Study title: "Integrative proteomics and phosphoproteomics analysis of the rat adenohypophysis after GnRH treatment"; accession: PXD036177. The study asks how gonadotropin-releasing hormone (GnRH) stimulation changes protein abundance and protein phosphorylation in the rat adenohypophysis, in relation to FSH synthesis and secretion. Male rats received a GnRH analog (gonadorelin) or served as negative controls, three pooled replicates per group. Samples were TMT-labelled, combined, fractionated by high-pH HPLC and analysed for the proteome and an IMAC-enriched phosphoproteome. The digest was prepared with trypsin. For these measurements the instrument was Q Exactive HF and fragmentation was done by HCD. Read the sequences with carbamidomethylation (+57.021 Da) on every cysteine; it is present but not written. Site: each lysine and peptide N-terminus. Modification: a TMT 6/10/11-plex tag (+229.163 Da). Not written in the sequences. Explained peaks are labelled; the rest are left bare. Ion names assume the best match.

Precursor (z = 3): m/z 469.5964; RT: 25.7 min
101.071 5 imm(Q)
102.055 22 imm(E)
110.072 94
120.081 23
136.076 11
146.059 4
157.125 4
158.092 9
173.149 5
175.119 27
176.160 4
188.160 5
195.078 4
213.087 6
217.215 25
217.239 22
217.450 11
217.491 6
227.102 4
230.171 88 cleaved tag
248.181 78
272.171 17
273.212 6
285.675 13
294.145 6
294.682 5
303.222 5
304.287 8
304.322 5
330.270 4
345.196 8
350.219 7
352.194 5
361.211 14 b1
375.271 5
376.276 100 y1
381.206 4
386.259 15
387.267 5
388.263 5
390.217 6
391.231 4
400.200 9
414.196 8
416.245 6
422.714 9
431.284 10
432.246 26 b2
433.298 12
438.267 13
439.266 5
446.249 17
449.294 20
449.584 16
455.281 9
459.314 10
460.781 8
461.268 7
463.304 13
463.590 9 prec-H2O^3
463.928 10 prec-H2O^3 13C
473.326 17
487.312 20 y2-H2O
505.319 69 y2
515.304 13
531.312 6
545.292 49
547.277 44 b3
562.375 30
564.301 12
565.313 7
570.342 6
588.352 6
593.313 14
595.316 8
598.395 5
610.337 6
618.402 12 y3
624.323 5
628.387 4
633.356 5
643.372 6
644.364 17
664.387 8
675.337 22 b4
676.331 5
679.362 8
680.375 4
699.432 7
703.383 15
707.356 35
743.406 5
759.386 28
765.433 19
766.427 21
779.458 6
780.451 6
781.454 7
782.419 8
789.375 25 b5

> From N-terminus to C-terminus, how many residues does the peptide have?
8 residues in total.

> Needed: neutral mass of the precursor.
Using (m/z − 1.00728) × 3, the mass is 1405.767 Da.

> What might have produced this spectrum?
MADQNLEK - secure, 99%

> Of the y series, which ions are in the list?
y1, y2 and y3.

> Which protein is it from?
Vesicle transport protein USE1 (Use1, A0A8I6A1D9), residues 227 to 234; number of other genes with the same peptide: 1.

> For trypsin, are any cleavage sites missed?
No missed sites.